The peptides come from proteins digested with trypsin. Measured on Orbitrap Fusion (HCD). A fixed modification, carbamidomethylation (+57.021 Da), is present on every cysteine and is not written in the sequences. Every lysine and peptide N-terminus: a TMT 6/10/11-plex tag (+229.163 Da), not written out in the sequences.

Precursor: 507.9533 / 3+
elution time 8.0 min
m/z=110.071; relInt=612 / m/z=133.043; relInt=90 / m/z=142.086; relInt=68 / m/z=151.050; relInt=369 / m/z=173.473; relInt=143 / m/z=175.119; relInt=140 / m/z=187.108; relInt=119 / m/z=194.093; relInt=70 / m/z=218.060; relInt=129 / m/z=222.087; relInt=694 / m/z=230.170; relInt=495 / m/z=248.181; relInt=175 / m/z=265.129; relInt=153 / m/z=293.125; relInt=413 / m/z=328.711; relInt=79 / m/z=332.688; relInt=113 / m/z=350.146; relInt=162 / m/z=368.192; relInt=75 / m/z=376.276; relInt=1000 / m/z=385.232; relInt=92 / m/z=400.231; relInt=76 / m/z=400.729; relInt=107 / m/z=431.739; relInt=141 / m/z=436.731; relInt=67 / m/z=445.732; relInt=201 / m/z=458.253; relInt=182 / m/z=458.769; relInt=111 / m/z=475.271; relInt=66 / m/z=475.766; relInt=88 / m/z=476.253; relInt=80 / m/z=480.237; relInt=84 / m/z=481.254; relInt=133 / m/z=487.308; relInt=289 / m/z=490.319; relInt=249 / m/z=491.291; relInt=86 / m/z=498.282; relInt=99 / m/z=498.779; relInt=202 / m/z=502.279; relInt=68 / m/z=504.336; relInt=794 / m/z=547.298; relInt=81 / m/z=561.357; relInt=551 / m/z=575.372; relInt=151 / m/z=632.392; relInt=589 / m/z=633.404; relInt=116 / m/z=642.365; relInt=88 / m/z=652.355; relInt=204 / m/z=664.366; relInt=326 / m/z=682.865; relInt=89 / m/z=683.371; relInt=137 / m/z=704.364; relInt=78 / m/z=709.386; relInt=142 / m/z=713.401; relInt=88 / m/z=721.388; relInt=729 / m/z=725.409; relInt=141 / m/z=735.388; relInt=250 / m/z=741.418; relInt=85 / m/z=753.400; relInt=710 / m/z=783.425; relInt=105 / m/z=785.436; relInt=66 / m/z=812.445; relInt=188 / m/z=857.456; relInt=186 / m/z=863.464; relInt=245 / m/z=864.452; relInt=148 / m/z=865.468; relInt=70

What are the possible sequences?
{"GTYTTHAANK": "99%"}

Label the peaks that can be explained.
110.071 (immonium H), 230.170 (cleaved tag), 376.276 (y(1)), 385.232 (y(5) 2+), 436.731 (b(6)-H2O 2+), 445.732 (b(6) 2+), 481.254 (b(7) 2+), 490.319 (y(2)), 502.279 (parent-NH3 3+), 561.357 (y(3)), 632.392 (y(4)), 652.355 (b(4)), 725.409 (a(5)), 735.388 (b(5)-H2O), 753.400 (b(5))

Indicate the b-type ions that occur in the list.
b4, b5, b6 and b7.

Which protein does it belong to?
alpha-mannosidase (CHLRE_10g437950v5, A0A2K3DAA6), residues 551 to 560.